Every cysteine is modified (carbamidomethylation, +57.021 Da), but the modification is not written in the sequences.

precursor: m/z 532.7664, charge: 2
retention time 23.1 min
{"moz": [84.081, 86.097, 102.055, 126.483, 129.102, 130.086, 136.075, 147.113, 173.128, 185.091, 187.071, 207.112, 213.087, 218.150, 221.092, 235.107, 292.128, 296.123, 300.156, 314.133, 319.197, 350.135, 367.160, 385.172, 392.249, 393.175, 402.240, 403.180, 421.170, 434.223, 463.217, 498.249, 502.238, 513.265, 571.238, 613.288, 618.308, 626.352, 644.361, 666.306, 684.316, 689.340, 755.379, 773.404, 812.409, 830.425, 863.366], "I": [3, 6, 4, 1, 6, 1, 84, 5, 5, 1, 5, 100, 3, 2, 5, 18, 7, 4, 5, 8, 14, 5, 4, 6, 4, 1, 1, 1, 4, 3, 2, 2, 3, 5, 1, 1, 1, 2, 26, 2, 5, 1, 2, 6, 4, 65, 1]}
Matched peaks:
207.112 a2
136.075 immonium Y
830.425 y8
644.361 y6
235.107 b2
319.197 y3
314.133 internal-PDT
292.128 b3
773.404 y7
86.097 immonium L/I
385.172 internal-PDTA
129.102 y1-H2O
147.113 y1
187.071 internal-GE
221.092 internal-YG
513.265 y5-H2O
350.135 internal-YGE
300.156 internal-GEL
812.409 y8-H2O
421.170 b4
296.123 internal-PDT-H2O
102.055 immonium E
213.087 internal-PD
84.081 immonium K-NH3
434.223 y4
218.150 y2
626.352 y6-H2O
463.217 internal-YGEL
393.175 a4
130.086 y1-NH3
185.091 internal-PD-CO
Best hit: AYGELPDTAK (very strong, 99%)
PTMs: none | Bond coverage: 7 of 9 | From protein: Eukaryotic translation initiation factor 1A (SMACR_05206, A0A8S8ZUY7) | Species: Sordaria macrospora | Precursor neutral mass: 1063.518 Da | Stretches of unproven order: A1-Y2, L5-P6

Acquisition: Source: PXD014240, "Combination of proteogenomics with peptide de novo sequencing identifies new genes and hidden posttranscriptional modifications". Source species: Sordaria macrospora. Sample details: strain: R19027 (wild type); genotype: wild type; genome: PRJNA391581; material: mycelium; time: 7 days; medium: BMM liquid medium; method: trypsin digestion, pH 8. The proteins underwent trypsin digestion.